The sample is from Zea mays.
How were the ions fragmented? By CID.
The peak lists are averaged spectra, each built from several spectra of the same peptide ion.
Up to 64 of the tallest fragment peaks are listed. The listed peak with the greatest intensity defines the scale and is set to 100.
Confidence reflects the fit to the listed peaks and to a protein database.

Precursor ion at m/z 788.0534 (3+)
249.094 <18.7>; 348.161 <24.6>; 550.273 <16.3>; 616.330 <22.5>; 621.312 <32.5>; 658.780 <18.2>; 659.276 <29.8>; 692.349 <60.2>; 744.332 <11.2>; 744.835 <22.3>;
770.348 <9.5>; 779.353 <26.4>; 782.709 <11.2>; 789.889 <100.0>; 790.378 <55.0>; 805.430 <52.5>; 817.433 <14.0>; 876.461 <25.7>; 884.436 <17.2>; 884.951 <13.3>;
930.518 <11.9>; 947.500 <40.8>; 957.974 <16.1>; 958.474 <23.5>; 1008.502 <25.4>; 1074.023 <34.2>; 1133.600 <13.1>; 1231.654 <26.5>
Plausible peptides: {"NTMTFNNAHDGLVAALAASSATGK": "good"}
Formula: C99H160N30O35S; Intensity explained: 53%
Peaks accounted for: 550.27 = y6, 621.31 = y7, 658.78 = b12++, 692.35 = y8, 770.35 = b15-H2O++, 779.35 = b15++, 805.43 = y9, 876.46 = y10, 884.44 = y19++, 884.95 = y19++ isotope, 947.50 = y11, 957.97 = y20++, 958.47 = y20++ isotope, 1008.50 = y21++, 1074.02 = y22++